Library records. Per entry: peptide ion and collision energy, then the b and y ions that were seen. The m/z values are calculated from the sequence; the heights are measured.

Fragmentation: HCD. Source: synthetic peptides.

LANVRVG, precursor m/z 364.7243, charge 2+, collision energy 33
<peaks>
m/z=185.128 | rel=0.27 | ion=b2
m/z=299.171 | rel=0.11 | ion=b3
m/z=331.209 | rel=0.44 | ion=y3
m/z=430.277 | rel=0.28 | ion=y4
m/z=544.320 | rel=1.00 | ion=y5
m/z=615.357 | rel=0.76 | ion=y6
</peaks>

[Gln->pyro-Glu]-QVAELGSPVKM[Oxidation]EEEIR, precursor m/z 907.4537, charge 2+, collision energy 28
<peaks>
m/z=175.119 | rel=0.26 | ion=y1
m/z=282.145 | rel=0.35 | ion=b3
m/z=288.203 | rel=0.59 | ion=y2
m/z=411.187 | rel=1.00 | ion=b4
m/z=417.246 | rel=0.15 | ion=y3
m/z=524.271 | rel=0.36 | ion=b5
m/z=525.268 | rel=0.09 | ion=y8^2
m/z=546.288 | rel=0.16 | ion=y4
m/z=573.795 | rel=0.38 | ion=y9^2
m/z=581.293 | rel=0.27 | ion=b6
m/z=617.311 | rel=0.19 | ion=y10^2
m/z=645.822 | rel=0.25 | ion=y11^2
m/z=668.325 | rel=0.14 | ion=b7
m/z=675.331 | rel=0.12 | ion=y5
m/z=702.364 | rel=0.47 | ion=y12^2
m/z=766.885 | rel=0.09 | ion=y13^2
m/z=802.403 | rel=0.08 | ion=y14^2
m/z=822.366 | rel=0.20 | ion=y6
m/z=864.446 | rel=0.03 | ion=b9
m/z=950.461 | rel=0.22 | ion=y7
m/z=1049.530 | rel=0.04 | ion=y8
m/z=1146.582 | rel=0.51 | ion=y9
m/z=1233.614 | rel=0.09 | ion=y10
m/z=1268.619 | rel=0.02 | ion=b12
m/z=1290.636 | rel=0.31 | ion=y11
m/z=1397.662 | rel=0.03 | ion=b13
m/z=1403.720 | rel=0.06 | ion=y12
m/z=1526.704 | rel=0.06 | ion=b14
m/z=1639.788 | rel=0.01 | ion=b15
</peaks>

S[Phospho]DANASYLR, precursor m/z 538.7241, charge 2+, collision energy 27
<peaks>
m/z=175.119 | rel=0.09 | ion=y1
m/z=283.033 | rel=0.07 | ion=b2
m/z=288.203 | rel=0.06 | ion=y2
m/z=354.070 | rel=0.08 | ion=b3
m/z=362.193 | rel=0.02 | ion=y6^2
m/z=397.711 | rel=0.03 | ion=y7^2
m/z=451.266 | rel=0.16 | ion=y3
m/z=468.113 | rel=0.02 | ion=b4
m/z=538.298 | rel=0.72 | ion=y4
m/z=609.336 | rel=0.45 | ion=y5
m/z=723.378 | rel=1.00 | ion=y6
m/z=794.416 | rel=0.12 | ion=y7
m/z=909.442 | rel=0.04 | ion=y8
</peaks>

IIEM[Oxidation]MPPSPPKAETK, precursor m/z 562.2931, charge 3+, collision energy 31
<peaks>
m/z=147.113 | rel=0.18 | ion=y1
m/z=227.175 | rel=0.25 | ion=b2
m/z=248.160 | rel=0.17 | ion=y2
m/z=337.198 | rel=0.02 | ion=y6^2
m/z=356.218 | rel=0.04 | ion=b3
m/z=377.203 | rel=0.01 | ion=y3
m/z=385.724 | rel=0.17 | ion=y7^2
m/z=429.240 | rel=0.02 | ion=y8^2
m/z=448.240 | rel=0.02 | ion=y4
m/z=477.766 | rel=0.09 | ion=y9^2
m/z=503.253 | rel=0.07 | ion=b4
m/z=526.293 | rel=1.00 | ion=y10^2
m/z=576.335 | rel=0.02 | ion=y5
m/z=591.813 | rel=0.11 | ion=y11^2
m/z=634.294 | rel=0.06 | ion=b5
m/z=665.331 | rel=0.08 | ion=y12^2
m/z=673.388 | rel=0.10 | ion=y6
m/z=719.359 | rel=0.01 | ion=b13^2
m/z=729.852 | rel=0.18 | ion=y13^2
m/z=731.347 | rel=0.05 | ion=b6
m/z=770.441 | rel=0.28 | ion=y7
m/z=786.394 | rel=0.08 | ion=y14^2
m/z=857.473 | rel=0.06 | ion=y8
m/z=915.431 | rel=0.01 | ion=b8
m/z=954.525 | rel=0.22 | ion=y9
m/z=1051.578 | rel=0.36 | ion=y10
m/z=1182.619 | rel=0.03 | ion=y11
</peaks>

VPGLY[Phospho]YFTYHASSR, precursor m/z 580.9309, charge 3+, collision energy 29
<peaks>
m/z=197.128 | rel=0.20 | ion=b2
m/z=279.143 | rel=0.47 | ion=y5^2
m/z=349.183 | rel=0.27 | ion=y3
m/z=360.675 | rel=0.20 | ion=y6^2
m/z=420.220 | rel=0.67 | ion=y4
m/z=557.279 | rel=0.53 | ion=y5
m/z=566.265 | rel=0.07 | ion=y9^2
m/z=687.779 | rel=0.33 | ion=y10^2
m/z=720.342 | rel=0.20 | ion=y6
m/z=744.321 | rel=0.13 | ion=y11^2
m/z=772.832 | rel=1.00 | ion=y12^2
m/z=773.327 | rel=0.60 | ion=b6
m/z=821.359 | rel=0.80 | ion=y13^2
m/z=968.458 | rel=0.20 | ion=y8
m/z=1131.522 | rel=0.13 | ion=y9
</peaks>

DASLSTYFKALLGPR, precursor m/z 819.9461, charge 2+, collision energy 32
<peaks>
m/z=175.119 | rel=0.07 | ion=y1
m/z=187.071 | rel=0.29 | ion=b2
m/z=272.172 | rel=0.09 | ion=y2
m/z=274.103 | rel=0.97 | ion=b3
m/z=329.193 | rel=0.35 | ion=y3
m/z=387.187 | rel=0.19 | ion=b4
m/z=442.277 | rel=0.22 | ion=y4
m/z=451.285 | rel=0.05 | ion=y8^2
m/z=474.219 | rel=0.14 | ion=b5
m/z=532.816 | rel=0.10 | ion=y9^2
m/z=555.361 | rel=0.26 | ion=y5
m/z=575.267 | rel=0.05 | ion=b6
m/z=583.340 | rel=0.25 | ion=y10^2
m/z=626.398 | rel=0.65 | ion=y6
m/z=626.856 | rel=0.59 | ion=y11^2
m/z=683.398 | rel=0.35 | ion=y12^2
m/z=726.914 | rel=0.56 | ion=y13^2
m/z=738.330 | rel=0.03 | ion=b7
m/z=754.493 | rel=0.62 | ion=y7
m/z=762.433 | rel=0.26 | ion=y14^2
m/z=885.399 | rel=0.03 | ion=b8
m/z=901.562 | rel=0.94 | ion=y8
m/z=1064.625 | rel=0.75 | ion=y9
m/z=1084.531 | rel=0.07 | ion=b10
m/z=1165.673 | rel=0.62 | ion=y10
m/z=1197.615 | rel=0.05 | ion=b11
m/z=1252.705 | rel=1.00 | ion=y11
m/z=1365.789 | rel=0.08 | ion=y12
m/z=1452.821 | rel=0.03 | ion=y13
</peaks>

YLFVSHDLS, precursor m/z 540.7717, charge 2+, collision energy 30
<peaks>
m/z=106.050 | rel=0.07 | ion=y1
m/z=110.071 | rel=0.03 | ion=H immonium
m/z=277.155 | rel=0.62 | ion=b2
m/z=402.698 | rel=0.03 | ion=y7^2
m/z=424.223 | rel=0.08 | ion=b3
m/z=431.708 | rel=0.05 | ion=b7^2
m/z=459.240 | rel=0.02 | ion=y8^2
m/z=471.220 | rel=0.27 | ion=y4
m/z=558.252 | rel=0.41 | ion=y5
m/z=657.320 | rel=0.24 | ion=y6
m/z=804.389 | rel=1.00 | ion=y7
m/z=862.409 | rel=0.06 | ion=b7
m/z=917.473 | rel=0.13 | ion=y8
</peaks>